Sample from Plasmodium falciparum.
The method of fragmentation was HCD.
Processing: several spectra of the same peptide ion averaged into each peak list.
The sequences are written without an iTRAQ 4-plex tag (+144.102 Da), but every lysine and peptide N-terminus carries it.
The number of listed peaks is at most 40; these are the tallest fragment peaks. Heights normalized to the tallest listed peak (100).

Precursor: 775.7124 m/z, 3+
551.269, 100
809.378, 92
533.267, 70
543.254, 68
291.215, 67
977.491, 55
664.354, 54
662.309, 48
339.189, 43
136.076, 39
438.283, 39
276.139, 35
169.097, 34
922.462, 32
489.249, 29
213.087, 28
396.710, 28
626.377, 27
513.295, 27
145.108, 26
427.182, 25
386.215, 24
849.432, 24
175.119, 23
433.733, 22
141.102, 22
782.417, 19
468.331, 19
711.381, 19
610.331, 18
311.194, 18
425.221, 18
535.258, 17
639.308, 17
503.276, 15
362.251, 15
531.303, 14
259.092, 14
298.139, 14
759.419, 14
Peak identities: 141.10 (PA-CO internal), 145.11 (whole tag), 169.10 (PA internal), 175.12 (y1), 213.09 (PD internal), 259.09 (EE internal), 276.14 (b4^2), 298.14 (PAE internal), 311.19 (a2), 339.19 (b2), 396.71 (b6^2), 425.22 (b7^2), 427.18 (PAEE internal), 489.25 (b8^2), 533.27 (y5), 551.27 (b4), 639.31 (PDLQGQ internal), 662.31 (y6), 664.35 (b5), 809.38 (y7), 849.43 (b7), 922.46 (y8), 977.49 (b8)
Peptide call: GHPDLQGQPAEEIFESVGDR
Probability: 99%
Elemental formula: C97[13C]3H153N28[15N]O35; Calculated monoisotopic mass: 2324.1155 Da; Matched intensity: 65%